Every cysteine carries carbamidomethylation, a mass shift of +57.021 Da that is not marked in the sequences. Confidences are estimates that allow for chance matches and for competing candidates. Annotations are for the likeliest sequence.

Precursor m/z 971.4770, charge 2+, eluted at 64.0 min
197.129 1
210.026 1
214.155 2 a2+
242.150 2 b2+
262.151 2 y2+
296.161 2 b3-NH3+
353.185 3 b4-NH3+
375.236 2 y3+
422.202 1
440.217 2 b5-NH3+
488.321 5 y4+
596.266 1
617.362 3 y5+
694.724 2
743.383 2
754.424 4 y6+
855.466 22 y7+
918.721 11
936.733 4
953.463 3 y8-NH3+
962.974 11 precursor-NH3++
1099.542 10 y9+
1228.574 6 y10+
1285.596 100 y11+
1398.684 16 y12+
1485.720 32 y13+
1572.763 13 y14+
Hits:
#1 QLAGSSLGEEDTHEIISR [0.99]
PTMs: none
Calculated monoisotopic mass: 1940.9439 Da
Error: -2.3 ppm
Bonds covered: 13 of 17
Observed mass: 1940.939 Da
Order taken from the database: Q1-L2, A3-G4, E10-D11, S17-R18

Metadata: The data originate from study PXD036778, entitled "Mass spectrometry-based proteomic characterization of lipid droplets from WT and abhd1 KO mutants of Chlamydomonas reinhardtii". The biological source of the sample is Chlamydomonas reinhardtii. Protease used: trypsin. The peptides were measured on Q Exactive HF.